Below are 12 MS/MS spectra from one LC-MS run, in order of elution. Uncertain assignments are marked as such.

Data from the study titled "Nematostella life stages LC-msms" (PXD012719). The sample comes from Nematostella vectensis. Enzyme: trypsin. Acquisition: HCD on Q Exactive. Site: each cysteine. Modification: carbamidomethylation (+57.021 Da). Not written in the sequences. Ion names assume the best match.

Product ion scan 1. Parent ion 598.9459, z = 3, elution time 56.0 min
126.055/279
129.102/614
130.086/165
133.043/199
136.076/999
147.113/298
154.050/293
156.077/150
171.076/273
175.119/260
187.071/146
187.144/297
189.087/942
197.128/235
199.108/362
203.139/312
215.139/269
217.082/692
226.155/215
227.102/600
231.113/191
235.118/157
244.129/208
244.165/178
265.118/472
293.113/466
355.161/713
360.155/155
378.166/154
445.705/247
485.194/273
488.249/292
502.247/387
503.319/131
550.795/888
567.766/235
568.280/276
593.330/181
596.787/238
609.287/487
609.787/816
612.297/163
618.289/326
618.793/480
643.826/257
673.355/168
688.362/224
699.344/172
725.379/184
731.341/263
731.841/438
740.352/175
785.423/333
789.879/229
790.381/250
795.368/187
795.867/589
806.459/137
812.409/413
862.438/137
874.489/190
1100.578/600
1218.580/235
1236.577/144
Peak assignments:
129.10	y1-H2O+
130.09	y1-NH3+
136.08	imm(Y)
147.11	y1+
189.09	a2+
217.08	b2+
503.32	y4+
550.80	y9++
643.83	y11++
699.34	y12-H2O++
789.88	y13++
790.38	y13++ isotope
874.49	y7+
1100.58	y9+
First choice: SEYEGEPEEEIVKEK
Conf.: good, 90%
Mods: none; Molecular formula: C77H119N17O32; Precursor mass error: -2.7 ppm; Intensity explained: 31%; Source protein: Spectrin beta chain (NEMVEDRAFT_v1g165235, A7S1C0); Species: Nematostella vectensis; Neutral mass: 1793.816 Da

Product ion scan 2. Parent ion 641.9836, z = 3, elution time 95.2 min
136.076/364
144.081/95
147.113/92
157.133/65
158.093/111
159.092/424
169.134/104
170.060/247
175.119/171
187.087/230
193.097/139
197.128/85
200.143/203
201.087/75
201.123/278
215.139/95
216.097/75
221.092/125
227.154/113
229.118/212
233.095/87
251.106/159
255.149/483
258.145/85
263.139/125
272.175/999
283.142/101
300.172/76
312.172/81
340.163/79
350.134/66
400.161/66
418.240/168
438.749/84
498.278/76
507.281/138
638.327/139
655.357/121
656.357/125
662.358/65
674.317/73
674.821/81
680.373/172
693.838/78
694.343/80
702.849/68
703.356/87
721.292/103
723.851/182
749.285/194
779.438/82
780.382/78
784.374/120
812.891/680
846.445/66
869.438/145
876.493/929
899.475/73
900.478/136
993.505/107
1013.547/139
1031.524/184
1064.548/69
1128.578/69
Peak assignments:
136.08	imm(Y)
158.09	y1-NH3+
159.09	imm(W)
175.12	y1+
201.09	b2+
674.32	y10++
674.82	y10++ isotope
703.36	y5+
723.85	y11++
First choice: EAYIVETWIDERENR with an M+1 precursor
Conf.: fair, 75%
Neutral mass: 1922.929 Da (M+1 peak)

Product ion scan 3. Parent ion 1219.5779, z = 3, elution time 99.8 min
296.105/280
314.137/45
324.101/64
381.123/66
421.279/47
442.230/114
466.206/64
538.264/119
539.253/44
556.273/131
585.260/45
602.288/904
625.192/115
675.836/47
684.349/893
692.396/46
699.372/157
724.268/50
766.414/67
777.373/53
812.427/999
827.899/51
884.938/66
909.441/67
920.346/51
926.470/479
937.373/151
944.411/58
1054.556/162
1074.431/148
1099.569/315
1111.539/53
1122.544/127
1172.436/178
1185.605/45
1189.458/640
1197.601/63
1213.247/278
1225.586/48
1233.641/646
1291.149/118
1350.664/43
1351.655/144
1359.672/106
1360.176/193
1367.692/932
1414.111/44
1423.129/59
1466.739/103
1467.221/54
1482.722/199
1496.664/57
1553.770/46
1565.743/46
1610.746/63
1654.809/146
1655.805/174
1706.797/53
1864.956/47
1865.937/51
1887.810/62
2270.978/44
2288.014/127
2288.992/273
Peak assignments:
296.11	a2+
314.14	internal-PSE
324.10	b2+
381.12	b3+
421.28	internal-PPLL
442.23	internal-PSEK
466.21	internal-NVHD
556.27	internal-PSEKN
585.26	y6-NH3+
602.29	y6+
625.19	b5+
675.84	y13-NH3++
684.35	y13++
699.37	internal-PPLLYD
724.27	b6+
777.37	y15++
812.43	y8+
827.90	y16++
909.44	y9-NH3+
920.35	b8-NH3+
926.47	y9+
937.37	b8+
944.41	b16++
1054.56	y10+
1074.43	b9+
1172.44	b10-NH3+
1189.46	b10+
1213.25	parent-NH3+++
1233.64	y23++
1291.15	y24++
1350.66	y13-NH3+
1351.66	y13-NH3+ isotope
1359.67	y25++
1360.18	y25++ isotope
1367.69	y13+
1482.72	y14+
1496.66	b13+
1553.77	y15+
1610.75	b29-NH3++
1654.81	y16+
1655.81	y16+ isotope
1887.81	b16+
2270.98	b20-NH3+
2288.01	b20+
First choice: CYGEDVNVHDPPLLYDITADPSEKNPIPSGDAR with an M+2 precursor
Conf.: firm, 99%
Mods: only the fixed ones; Molecular formula: C158H240N42O56S; Intensity explained: 85%; Source protein: Sulfatase N-terminal domain-containing protein (NEMVEDRAFT_v1g215719, A7SQ82); Species: Nematostella vectensis; Neutral mass: 3655.712 Da (M+2 peak)

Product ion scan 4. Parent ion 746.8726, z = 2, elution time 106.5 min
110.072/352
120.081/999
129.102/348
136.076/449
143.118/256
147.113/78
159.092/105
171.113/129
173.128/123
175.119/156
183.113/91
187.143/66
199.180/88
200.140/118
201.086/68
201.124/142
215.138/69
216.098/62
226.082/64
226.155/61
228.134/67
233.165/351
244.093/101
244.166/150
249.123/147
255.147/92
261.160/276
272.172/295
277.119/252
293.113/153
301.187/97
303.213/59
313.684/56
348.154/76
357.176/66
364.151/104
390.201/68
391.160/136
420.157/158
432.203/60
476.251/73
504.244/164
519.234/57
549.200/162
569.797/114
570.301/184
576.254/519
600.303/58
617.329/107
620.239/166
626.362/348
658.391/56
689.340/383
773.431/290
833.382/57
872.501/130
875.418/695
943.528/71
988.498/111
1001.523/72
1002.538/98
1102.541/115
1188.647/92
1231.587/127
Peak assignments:
120.08	imm(F)
143.12	internal-LG-CO
159.09	imm(W)
171.11	internal-LG
175.12	y1+
200.14	internal-NI-CO
216.10	internal-EN-CO
226.08	internal-EN-H2O
228.13	internal-NI
233.17	a2+
244.09	internal-EN
249.12	internal-FE-CO
255.15	y2-NH3+
261.16	b2+
272.17	y2+
277.12	internal-FE
357.18	internal-ENI
390.20	b3+
391.16	internal-FEN
432.20	y3+
476.25	a4+
504.24	b4+
519.23	y4+
576.25	y5+
600.30	b5-NH3+
617.33	b5+
689.34	y6+
875.42	y7+
988.50	y8+
1102.54	y9+
1231.59	y10+
First choice: IFENIWLGSCPR with an M+1 precursor
Conf.: firm, 99%
Mods: only the fixed ones; Molecular formula: C68H102N18O18S; Intensity explained: 57%; Source protein: Uncharacterized protein (NEMVEDRAFT_v1g194103, A7SVW9); Species: Nematostella vectensis; Neutral mass: 1491.731 Da (M+1 peak)

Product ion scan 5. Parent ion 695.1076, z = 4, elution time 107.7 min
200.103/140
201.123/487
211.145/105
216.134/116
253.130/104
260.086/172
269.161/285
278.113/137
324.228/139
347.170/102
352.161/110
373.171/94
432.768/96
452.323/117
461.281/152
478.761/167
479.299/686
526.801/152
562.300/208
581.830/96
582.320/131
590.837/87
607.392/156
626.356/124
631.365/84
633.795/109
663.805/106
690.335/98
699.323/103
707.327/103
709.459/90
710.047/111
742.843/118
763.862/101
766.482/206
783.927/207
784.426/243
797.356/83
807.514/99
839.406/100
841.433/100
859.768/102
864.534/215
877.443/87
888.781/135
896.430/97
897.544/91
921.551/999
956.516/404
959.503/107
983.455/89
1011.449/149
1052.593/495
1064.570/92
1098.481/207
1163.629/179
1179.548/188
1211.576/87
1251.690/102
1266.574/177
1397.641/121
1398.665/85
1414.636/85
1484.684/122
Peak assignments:
200.10	internal-AQ
201.12	b2+
211.15	internal-PL
216.13	internal-SK
260.09	internal-SGD
269.16	y2+
278.11	internal-YN
324.23	internal-PIL
347.17	internal-FAQ
352.16	internal-HVD
373.17	b4+
432.77	y8++
452.32	internal-KPIL
461.28	y9++
479.30	y4+
526.80	y10++
562.30	internal-PLHVD
581.83	y11-H2O++
582.32	y11-NH3++
590.84	y11++
607.39	y5+
626.36	y12++
690.34	b13++
710.05	y20+++
763.86	b14++
783.93	y15++
784.43	y15++ isotope
807.51	y7+
841.43	y16++
859.77	y24+++
864.53	y8+
888.78	y25+++
921.55	y9+
959.50	y18++
1052.59	y10+
1064.57	y20++
1163.63	y11-NH3+
1211.58	b11+
1251.69	y12+
First choice: LSGDYNPLHVDPAFAQMGGLSKPILH
Conf.: firm, 99%
Mods: none; Molecular formula: C126H193N33O36S; Precursor mass error: +0.2 ppm; Intensity explained: 69%; Source protein: Peroxisomal multifunctional enzyme type 2 (NEMVEDRAFT_v1g217427, A7STV7); Species: Nematostella vectensis; Neutral mass: 2776.401 Da

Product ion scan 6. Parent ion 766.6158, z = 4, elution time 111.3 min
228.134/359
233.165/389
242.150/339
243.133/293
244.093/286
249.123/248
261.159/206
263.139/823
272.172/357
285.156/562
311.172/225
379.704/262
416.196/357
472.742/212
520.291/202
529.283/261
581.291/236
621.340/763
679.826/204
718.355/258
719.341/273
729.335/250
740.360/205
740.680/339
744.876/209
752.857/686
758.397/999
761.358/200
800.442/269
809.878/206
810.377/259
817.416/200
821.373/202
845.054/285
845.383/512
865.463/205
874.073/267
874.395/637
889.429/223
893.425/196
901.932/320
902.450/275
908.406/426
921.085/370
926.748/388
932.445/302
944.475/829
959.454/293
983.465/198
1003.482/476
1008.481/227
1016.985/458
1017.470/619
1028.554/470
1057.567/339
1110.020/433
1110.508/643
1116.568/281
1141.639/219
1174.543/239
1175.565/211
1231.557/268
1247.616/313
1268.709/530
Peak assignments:
228.13	internal-GLG
311.17	y5++
379.70	y6++
472.74	y7++
520.29	y4+
529.28	y8++
621.34	y5+
758.40	y6+
821.37	y20+++
845.05	y21+++
845.38	y21+++ isotope
874.07	y22+++
893.43	y15-NH3++
901.93	y15++
926.75	y24+++
944.48	y7+
959.45	y16++
983.47	y26+++
1016.99	y17++
1057.57	y8+
1110.02	y18++
1174.54	y19++
1231.56	y20++
First choice: LGLGTSANEWDDSSKDEAQIWHTMLTR with an M+2 precursor
Conf.: firm, 98%
Mods: none; Molecular formula: C131H201N37O46S; Intensity explained: 38%; Neutral mass: 3062.434 Da (M+2 peak)

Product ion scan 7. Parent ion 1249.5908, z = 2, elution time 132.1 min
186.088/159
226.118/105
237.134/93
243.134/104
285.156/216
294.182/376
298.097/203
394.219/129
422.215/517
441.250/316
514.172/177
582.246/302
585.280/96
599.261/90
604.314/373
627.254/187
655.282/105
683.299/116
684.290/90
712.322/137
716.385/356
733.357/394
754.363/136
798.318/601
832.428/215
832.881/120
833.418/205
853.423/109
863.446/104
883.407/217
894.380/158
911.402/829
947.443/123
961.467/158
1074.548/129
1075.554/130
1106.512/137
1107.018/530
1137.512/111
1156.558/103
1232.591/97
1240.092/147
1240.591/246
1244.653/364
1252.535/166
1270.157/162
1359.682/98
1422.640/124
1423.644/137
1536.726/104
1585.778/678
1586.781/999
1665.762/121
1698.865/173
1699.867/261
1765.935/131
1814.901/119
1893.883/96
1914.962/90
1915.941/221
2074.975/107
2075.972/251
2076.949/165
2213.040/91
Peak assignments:
186.09	b2+
237.13	internal-VH
243.13	internal-LE
285.16	b3+
294.18	y2+
298.10	internal-HC
394.22	a4+
422.22	b4+
441.25	y3+
514.17	internal-HCTD
582.25	b5+
604.31	y4+
655.28	b12++
683.30	b6+
733.36	y5+
798.32	b7+
832.43	y6+
832.88	b15++
883.41	a8+
894.38	b8-NH3+
911.40	b8+
961.47	y7+
1074.55	y8+
1075.55	y8+ isotope
1106.51	y18++
1107.02	y18++ isotope
1137.51	b10+
1240.09	parent-NH3++
1240.59	parent-NH3++ isotope
1244.65	y10+
1252.54	b11+
1359.68	y11+
1422.64	b13+
1423.64	b13+ isotope
1585.78	y13+
1586.78	y13+ isotope
1698.87	y14+
1699.87	y14+ isotope
1914.96	y16+
2074.98	y17+
2075.97	y17+ isotope
First choice: NAVHCTDLPEDGLLEVEYFFK with an M+2 precursor
Conf.: firm, 99%
Mods: only the fixed ones; Molecular formula: C113H166N26O36S; Intensity explained: 77%; Source protein: DM10 domain-containing protein (NEMVEDRAFT_v1g125694, A7SP47); Species: Nematostella vectensis; Neutral mass: 2497.167 Da (M+2 peak)

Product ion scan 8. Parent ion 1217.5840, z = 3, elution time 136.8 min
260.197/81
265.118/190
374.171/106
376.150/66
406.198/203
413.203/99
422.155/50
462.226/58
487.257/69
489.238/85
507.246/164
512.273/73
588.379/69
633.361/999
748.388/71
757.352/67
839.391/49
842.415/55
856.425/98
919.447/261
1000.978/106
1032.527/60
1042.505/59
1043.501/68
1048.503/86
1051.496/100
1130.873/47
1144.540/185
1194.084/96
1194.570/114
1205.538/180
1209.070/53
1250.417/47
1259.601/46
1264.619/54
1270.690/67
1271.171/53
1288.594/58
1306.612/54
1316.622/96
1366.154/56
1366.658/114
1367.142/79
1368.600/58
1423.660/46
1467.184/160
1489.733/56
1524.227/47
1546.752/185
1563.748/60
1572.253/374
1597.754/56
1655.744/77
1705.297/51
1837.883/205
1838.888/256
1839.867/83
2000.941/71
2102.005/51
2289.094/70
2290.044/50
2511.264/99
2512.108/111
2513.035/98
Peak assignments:
260.20	y2+
265.12	internal-YT
374.17	internal-PFE
406.20	b3+
413.20	internal-PLSD
487.26	internal-PFEL
489.24	b4-H2O+
507.25	b4+
512.27	internal-PLSDV
633.36	y5+
748.39	y6+
842.42	y15++
919.45	b8+
1000.98	y18++
1032.53	y9+
1042.51	y19-H2O++
1043.50	b18-H2O++
1051.50	y19++
1144.54	y20++
1194.08	y21++
1259.60	y22++
1264.62	y11+
1316.62	y23++
1366.15	y24++
1366.66	y24++ isotope
1423.66	y25++
1467.18	y26++
1489.73	y13+
1546.75	y14+
1563.75	y28-NH3++
1572.25	y28++
1837.88	y17+
1838.89	y17+ isotope
2000.94	y18+
2102.01	y19+
First choice: LEYTPLSDVNMVWTYPGHGPQTMGNLDPFELK with an M+1 precursor
Conf.: firm, 99%
Mods: none; Molecular formula: C166H245N39O50S2; Intensity explained: 70%; Source protein: JmjC domain-containing protein (NEMVEDRAFT_v1g244906, A7SFI3); Species: Nematostella vectensis; Neutral mass: 3649.730 Da (M+1 peak)

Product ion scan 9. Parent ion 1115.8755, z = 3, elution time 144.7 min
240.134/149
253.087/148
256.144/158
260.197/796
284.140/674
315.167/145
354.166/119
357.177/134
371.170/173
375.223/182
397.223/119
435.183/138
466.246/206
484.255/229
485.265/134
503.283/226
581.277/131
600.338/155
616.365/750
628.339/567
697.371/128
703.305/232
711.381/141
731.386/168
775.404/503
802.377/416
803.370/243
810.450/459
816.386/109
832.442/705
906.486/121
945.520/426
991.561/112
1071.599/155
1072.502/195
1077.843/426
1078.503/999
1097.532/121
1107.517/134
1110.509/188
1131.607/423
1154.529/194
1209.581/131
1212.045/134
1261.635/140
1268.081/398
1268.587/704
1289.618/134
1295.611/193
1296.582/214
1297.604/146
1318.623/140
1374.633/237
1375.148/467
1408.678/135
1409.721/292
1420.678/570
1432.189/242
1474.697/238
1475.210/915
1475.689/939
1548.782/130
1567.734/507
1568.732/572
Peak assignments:
260.20	y2+
315.17	internal-SLN
357.18	internal-DIQ
371.17	internal-PWS
375.22	y3+
397.22	b3+
466.25	b4-H2O+
484.26	b4+
503.28	y4+
616.37	y5+
697.37	internal-PWSLNV
711.38	b6+
731.39	y6+
810.45	b7+
832.44	y7+
945.52	y8+
1077.84	y26+++
1107.52	b18++
1110.51	y17++
1131.61	y9+
1268.08	y20++
1268.59	y20++ isotope
1374.63	y22++
1420.68	y11+
1474.70	y24++
1475.21	y24++ isotope
1548.78	y12+
1567.73	y25++
First choice: IPWSLNVLDSYYDTEKCEWLTDIQDIK with an M+1 precursor
Conf.: firm, 99%
Mods: only the fixed ones; Molecular formula: C152H226N34O49S; Intensity explained: 51%; Source protein: Glycoside hydrolase family 5 domain-containing protein (NEMVEDRAFT_v1g247291, A7STC8); Species: Nematostella vectensis; Neutral mass: 3344.605 Da (M+1 peak)

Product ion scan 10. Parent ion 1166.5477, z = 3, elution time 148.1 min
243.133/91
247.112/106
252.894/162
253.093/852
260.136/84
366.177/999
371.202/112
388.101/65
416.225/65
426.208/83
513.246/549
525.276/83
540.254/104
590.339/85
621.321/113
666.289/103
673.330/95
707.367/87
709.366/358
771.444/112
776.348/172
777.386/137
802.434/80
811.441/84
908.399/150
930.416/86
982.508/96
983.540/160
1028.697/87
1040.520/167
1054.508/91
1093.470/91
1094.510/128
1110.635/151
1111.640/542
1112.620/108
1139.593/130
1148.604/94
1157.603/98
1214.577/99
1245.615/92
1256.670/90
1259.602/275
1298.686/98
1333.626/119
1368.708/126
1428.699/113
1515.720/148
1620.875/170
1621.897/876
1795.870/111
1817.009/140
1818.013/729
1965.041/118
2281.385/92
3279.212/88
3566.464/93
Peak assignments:
253.09	b2+
371.20	y3+
666.29	b7+
908.40	b9+
1333.63	b14-H2O+
1428.70	y12+
1515.72	y13+
First choice: HDVGEGAIELGSSVWAWWSGINYYNAYVSHK with an M+2 precursor
Conf.: tentative, 60%
Neutral mass: 3496.621 Da (M+2 peak)

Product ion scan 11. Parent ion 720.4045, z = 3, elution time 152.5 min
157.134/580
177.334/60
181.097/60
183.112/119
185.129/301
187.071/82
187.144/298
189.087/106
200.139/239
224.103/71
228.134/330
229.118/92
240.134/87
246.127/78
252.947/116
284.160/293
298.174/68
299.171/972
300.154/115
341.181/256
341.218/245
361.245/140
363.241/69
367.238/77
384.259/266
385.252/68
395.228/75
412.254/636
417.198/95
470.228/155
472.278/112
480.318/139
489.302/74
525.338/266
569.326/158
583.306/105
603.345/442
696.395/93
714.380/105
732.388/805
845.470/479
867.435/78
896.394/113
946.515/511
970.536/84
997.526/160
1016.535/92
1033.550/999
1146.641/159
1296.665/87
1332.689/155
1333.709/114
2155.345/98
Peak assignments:
157.13	a2+
185.13	b2+
187.07	internal-DA
189.09	internal-ST
200.14	internal-LN-CO
228.13	internal-LN
229.12	internal-ID
299.17	b3+
300.15	internal-IDA
341.22	internal-LNL
361.25	y3+
384.26	a4+
395.23	b4-NH3+
412.25	b4+
417.20	internal-STID
472.28	y4-NH3+
489.30	y4+
525.34	b5+
603.35	y5+
696.40	b7-NH3+
714.38	y6-H2O+
732.39	y6+
845.47	y7+
946.52	y8+
1033.55	y9+
1146.64	y10+
1332.69	y12+
First choice: ALNLISTIDALSTLENQTLK with an M+1 precursor
Conf.: firm, 99%
Mods: none; Molecular formula: C94H164N24O33; Intensity explained: 73%; Source protein: Myotubularin phosphatase domain-containing protein (NEMVEDRAFT_v1g173464, A7SR96); Species: Nematostella vectensis; Neutral mass: 2158.192 Da (M+1 peak)

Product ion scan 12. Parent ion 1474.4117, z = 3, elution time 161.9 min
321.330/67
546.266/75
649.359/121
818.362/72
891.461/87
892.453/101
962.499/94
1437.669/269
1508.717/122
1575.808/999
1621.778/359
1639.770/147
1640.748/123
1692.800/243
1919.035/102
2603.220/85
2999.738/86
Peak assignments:
649.36	y5+
891.46	y7+
962.50	y8+
1437.67	b13+
1508.72	b14+
1575.81	y14+
1621.78	b15+
1692.80	b16+
First choice: ADVLHGCDIIEDVAIAYGFNNIVETIPSTNTIANQFQLNK with an M+3 precursor
Conf.: tentative, 55%
Neutral mass: 4420.213 Da (M+3 peak)